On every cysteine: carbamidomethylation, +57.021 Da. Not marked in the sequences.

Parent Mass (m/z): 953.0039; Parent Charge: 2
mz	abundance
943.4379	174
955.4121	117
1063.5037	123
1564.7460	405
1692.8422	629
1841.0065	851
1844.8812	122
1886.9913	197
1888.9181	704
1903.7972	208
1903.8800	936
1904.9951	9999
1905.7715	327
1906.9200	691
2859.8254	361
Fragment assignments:
m/z 1564.75: y(15)+
m/z 1692.84: y(16)+
m/z 1905.00: parent+
Proposed sequence: LVKPGDSVTLNSGLTEM(+15.99)K (tentative, 60%)

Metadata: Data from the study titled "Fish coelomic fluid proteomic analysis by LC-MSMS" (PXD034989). For digestion, trypsin was used. Data were collected on timsTOF Pro.